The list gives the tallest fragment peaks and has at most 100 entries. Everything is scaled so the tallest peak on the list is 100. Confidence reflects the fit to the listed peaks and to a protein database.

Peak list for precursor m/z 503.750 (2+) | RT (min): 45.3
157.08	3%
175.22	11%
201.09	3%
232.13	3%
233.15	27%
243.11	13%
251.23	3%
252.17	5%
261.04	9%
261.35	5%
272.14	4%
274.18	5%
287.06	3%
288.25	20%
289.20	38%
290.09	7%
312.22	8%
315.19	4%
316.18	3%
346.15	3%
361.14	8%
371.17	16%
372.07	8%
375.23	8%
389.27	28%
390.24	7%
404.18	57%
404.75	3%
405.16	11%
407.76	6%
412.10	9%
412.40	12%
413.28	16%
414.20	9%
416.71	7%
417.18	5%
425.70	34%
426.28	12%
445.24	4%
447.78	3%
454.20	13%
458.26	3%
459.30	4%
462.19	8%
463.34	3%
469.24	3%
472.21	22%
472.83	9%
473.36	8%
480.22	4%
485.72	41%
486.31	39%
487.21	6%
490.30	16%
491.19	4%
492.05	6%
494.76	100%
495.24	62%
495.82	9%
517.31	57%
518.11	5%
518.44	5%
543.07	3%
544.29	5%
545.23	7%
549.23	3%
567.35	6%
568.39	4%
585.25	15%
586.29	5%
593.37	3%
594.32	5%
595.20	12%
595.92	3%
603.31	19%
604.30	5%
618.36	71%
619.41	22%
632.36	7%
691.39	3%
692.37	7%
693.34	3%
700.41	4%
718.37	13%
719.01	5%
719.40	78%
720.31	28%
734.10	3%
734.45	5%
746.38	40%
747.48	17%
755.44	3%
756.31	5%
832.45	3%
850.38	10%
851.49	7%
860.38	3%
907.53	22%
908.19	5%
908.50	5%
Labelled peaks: b2 = 157.08; y1 = 175.22; y2 = 232.13; y3-NH3 = 272.14; b3 = 288.25; y3 = 289.20; b4-H2O = 371.17; b4 = 389.27; b4 iso1 = 390.24; y4 = 404.18; y8(2+) = 425.70; y9(2+) = 454.20; b5-H2O = 472.21; b5 = 490.30; b5 iso1 = 491.19; precursor-H2O(2+) = 494.76; y5 = 517.31; b6-H2O = 585.25; b6-H2O iso1 = 586.29; b6 = 603.31; b6 iso1 = 604.30; y6 = 618.36; y6 iso1 = 619.41; b7-H2O = 700.41; b7 = 718.37; y7 = 719.40; y7 iso1 = 720.31; y8 = 850.38; y8 iso1 = 851.49; y9 = 907.53
First choice: VGMTTLDGGR
Posterior probability: 99%
Modifications: none
Elemental formula: C40H71N13O15S
Backbone bonds with an ion: 9 of 9
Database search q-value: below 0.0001
Protein match: Short-chain specific acyl-CoA dehydrogenase, mitochondrial (AB1Y20_011626, A0AB34IKB8)
Residues: 262-271
Protein's organism: Prymnesium parvum
Observed mass: 1005.485 Da
Residues the ladder does not order: none

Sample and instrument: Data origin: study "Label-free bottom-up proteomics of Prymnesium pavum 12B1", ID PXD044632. The sample material stems from Prymnesium parvum. Sample details: strain: 12B1; material: lyophilized cell pellet; extract: tryptic peptides (urea/SDS lysate). Protease used: trypsin. Acquired on Orbitrap Fusion with CID. Fragment tolerance: 0.5 m/z.